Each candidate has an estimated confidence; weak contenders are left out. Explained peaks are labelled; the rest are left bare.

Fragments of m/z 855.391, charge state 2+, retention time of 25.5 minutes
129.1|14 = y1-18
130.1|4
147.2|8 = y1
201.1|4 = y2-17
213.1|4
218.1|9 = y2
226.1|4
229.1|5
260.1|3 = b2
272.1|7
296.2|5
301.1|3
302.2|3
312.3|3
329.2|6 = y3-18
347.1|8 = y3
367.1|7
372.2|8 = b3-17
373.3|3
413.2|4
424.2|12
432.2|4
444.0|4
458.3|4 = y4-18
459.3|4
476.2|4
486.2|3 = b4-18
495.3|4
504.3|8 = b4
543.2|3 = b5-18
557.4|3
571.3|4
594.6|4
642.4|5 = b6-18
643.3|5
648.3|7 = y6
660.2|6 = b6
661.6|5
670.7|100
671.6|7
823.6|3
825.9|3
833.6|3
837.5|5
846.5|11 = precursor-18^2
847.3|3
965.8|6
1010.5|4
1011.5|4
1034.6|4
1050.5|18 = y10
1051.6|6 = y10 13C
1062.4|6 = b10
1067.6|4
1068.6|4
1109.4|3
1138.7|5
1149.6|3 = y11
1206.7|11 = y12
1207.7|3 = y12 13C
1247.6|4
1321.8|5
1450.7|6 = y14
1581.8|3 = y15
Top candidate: KMEDGVGCLETAEEAK
Confidence: 0.99
Calculated monoisotopic mass: 1708.7648 Da
Share of listed intensity explained: 38%
Organism: Mus musculus
Observed mass: 1708.767 Da
Order taken from the database: E3-D4, G7-E10, T11-E13

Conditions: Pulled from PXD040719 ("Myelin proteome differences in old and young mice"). The origin of the sample is Mus musculus. Experimental condition: strain: C57BL/6J; material: sciatic nerve myelin fraction (pooled nerves); extract: myelin isolated by sucrose gradient ultracentrifugation. Digested with trypsin. The instrument in this experiment was Orbitrap Fusion Lumos; ions were fragmented by HCD. Fragment m/z values are accurate only to about 0.5.